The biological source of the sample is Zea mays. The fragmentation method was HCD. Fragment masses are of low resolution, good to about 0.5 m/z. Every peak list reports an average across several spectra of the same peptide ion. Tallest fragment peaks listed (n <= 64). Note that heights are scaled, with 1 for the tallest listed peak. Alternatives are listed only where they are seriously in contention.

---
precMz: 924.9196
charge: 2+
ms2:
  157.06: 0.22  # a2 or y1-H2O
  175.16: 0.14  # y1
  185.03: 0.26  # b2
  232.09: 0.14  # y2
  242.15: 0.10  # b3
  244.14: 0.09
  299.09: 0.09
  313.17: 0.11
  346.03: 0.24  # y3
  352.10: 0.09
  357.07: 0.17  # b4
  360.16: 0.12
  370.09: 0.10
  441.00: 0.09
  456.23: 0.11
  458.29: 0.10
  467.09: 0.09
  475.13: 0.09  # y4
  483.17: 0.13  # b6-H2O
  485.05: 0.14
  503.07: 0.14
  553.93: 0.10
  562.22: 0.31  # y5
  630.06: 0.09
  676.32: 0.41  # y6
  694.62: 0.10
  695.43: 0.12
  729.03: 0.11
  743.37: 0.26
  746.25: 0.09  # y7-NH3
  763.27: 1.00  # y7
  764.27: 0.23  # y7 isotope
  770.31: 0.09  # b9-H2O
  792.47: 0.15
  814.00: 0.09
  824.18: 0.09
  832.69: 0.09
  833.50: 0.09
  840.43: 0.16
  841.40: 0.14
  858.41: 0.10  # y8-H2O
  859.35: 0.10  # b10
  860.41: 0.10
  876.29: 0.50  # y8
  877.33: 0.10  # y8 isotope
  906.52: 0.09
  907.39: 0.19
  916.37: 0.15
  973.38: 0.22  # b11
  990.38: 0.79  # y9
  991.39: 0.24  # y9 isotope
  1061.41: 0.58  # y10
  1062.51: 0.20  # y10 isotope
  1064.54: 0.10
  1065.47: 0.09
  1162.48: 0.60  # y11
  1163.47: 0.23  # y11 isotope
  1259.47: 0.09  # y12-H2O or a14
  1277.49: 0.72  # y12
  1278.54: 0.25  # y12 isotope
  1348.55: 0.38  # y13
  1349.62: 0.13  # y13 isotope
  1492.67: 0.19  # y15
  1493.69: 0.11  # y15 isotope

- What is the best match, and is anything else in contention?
  LAGDGSADTANLSNSENGR - very strong

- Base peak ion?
  m/z 763.27 corresponds to y7, i.e. the last 7 residues (SNSENGR), charge 1+.

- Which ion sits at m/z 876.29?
  Peak at m/z 876.29, assigned y8: the last 8 residues (LSNSENGR), charge 1+.

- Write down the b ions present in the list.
  b2, b3, b4, b10 and b11.

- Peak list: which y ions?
  y1, y2, y3, y4, y5, y6, y7, y8, y9, y10, y11, y12, y13 and y15.